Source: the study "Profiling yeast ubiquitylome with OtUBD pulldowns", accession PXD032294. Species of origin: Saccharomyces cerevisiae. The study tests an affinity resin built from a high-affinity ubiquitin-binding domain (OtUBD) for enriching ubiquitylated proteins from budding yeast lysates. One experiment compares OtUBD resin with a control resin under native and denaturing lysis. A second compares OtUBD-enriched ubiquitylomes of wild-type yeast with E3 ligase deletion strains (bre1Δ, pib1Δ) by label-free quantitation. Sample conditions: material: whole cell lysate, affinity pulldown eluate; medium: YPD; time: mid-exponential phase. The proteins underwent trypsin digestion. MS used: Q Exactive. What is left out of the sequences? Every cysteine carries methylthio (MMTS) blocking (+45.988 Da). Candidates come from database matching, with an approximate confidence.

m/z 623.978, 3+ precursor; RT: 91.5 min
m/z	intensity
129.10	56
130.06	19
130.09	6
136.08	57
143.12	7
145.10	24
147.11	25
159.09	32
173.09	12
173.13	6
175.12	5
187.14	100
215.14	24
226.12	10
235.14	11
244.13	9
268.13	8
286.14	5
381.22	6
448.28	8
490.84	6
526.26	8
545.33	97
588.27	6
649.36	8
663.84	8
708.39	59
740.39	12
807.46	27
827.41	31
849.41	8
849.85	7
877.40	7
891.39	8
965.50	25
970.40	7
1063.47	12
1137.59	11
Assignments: y1-H2O (129.10) | y1-NH3 (130.09) | imm(Y) (136.08) | a2 (145.10) | y1 (147.11) | imm(W) (159.09) | b2 (173.09) | internal-DK (244.13) | internal-PTS-H2O (268.13) | internal-PTS (286.14) | y4 (448.28) | y5 (545.33) | y6 (708.39) | y7 (807.46) | y15 2+ (849.41) | b9 (877.40) | b10 (1063.47) | y10 (1137.59)
Best candidate: ATSTDKESGWVYPTSIK [almost certain]
Calculated mass: 1868.9156 Da
Explained intensity: 60%
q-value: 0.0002
Neutral mass: 1868.912 Da
Order not shown by the fragments: A1-T2, S3-E7, S8-G9, T14-I16